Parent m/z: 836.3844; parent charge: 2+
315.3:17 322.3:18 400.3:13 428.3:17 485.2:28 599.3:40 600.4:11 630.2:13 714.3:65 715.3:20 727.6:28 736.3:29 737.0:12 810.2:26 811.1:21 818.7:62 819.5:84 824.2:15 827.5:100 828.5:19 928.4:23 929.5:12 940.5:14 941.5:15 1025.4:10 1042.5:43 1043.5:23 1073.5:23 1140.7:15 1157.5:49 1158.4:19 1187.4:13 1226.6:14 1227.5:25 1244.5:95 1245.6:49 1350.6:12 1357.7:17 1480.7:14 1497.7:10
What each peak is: y2 +FR 322.3, y3 +Y 485.2, y4 +N 599.3, y5 +D 714.3, y7 +TL 928.4, y8 +N 1042.5, y9 +D 1157.5, y10 +S 1244.5, y11 +L 1357.7, y12^2 +N 736.3, b3 +AEN 315.3, b4 +L 428.3, b6 +SD 630.2, b10 1073.5, b11 +N 1187.4, b12 +Y 1350.6, b13 +F 1497.7, y8-NH3 1025.4, y10-H2O 1226.6, y10-NH3 1227.5, b9-H2O 940.5, b9-NH3 941.5, b13-NH3 1480.7, y4 13C 600.4, y5 13C 715.3, y7 13C 929.5, y8 13C 1043.5, y9 13C 1158.4, y10 13C 1245.6
Best hit: AENLSDNTLDNYFR
Conf.: 0.99
Elemental formula: C71H106N20O27; Intensity explained: 65%; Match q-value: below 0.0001; Observed mass: 1670.754 Da; Order taken from the database: A1-E2, T8-L9

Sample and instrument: Species in the dataset: Bathymodiolus thermophilus and Bathymodiolus azoricus. Sample conditions: material: gill tissue. Digested with trypsin. Fragment masses are of low resolution, good to about 0.5 m/z.